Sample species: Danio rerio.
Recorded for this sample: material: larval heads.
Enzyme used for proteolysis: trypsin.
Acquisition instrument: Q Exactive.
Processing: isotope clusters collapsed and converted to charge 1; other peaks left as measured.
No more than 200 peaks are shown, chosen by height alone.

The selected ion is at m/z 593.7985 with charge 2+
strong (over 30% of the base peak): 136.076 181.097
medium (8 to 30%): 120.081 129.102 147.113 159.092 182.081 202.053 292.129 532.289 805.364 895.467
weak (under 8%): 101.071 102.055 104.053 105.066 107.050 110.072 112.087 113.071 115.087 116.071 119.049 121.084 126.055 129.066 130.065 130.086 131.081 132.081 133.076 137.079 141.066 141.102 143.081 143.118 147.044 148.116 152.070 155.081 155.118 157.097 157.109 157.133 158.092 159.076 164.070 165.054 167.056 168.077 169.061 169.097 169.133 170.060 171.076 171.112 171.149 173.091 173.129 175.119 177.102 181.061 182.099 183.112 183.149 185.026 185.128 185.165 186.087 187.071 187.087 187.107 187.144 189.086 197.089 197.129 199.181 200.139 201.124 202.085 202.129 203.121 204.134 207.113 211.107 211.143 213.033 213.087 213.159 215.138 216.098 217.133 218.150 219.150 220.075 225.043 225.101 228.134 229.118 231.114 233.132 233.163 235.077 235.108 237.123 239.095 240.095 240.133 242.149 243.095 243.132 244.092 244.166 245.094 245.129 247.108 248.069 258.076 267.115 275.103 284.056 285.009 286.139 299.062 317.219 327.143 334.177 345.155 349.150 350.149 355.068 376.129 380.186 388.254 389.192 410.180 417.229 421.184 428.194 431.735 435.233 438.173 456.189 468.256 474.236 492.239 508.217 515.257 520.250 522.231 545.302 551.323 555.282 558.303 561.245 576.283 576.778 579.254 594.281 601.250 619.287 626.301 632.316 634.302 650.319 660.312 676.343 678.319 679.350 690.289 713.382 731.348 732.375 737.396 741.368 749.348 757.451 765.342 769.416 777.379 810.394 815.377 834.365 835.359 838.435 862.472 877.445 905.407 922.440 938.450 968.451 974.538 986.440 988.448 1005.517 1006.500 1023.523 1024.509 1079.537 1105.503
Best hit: YQGTWYAVAK, 99%
Chemical formula: C57H79N13O15 | Theoretical neutral mass: 1185.5819 Da | Precursor error: +0.5 ppm | Matched intensity: 47% | Bonds covered: 9 of 9 | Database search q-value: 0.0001 | Taxon: Danio rerio | Order not fixed by the main ion series: none
Ion assignments: 147.113 [y1], 218.150 [y2], 317.219 [y3], 388.254 [y4], 551.323 [y5], 737.396 [y6], 895.467 [y8], 1023.523 [y9], 292.129 [b2], 349.150 [b3], 129.102 [y1-H2O], 130.086 [y1-NH3], 200.139 [y2-H2O], 201.124 [y2-NH3], 1005.517 [y9-H2O], 1006.500 [y9-NH3], 275.103 [b2-NH3], 131.081 [internal GT-CO], 141.066 [internal GT-H2O], 143.118 [internal AV-CO], 158.092 [internal QG-CO], 159.076 [internal GT], 171.112 [internal AV], 186.087 [internal QG], 207.113 [internal YA-CO], 235.108 [internal YA], 242.149 [internal AVA], 327.143 [internal GTW-H2O], 334.177 [internal YAV], 345.155 [internal GTW], 350.149 [internal WY], 421.184 [internal WYA], 508.217 [internal GTWY], 522.231 [internal TWYA], 101.071 [immonium Q], 136.076 [immonium Y], 159.092 [immonium W], 137.079 [immonium Y isotope], 148.116 [y1 isotope], 202.129 [y2-NH3 isotope]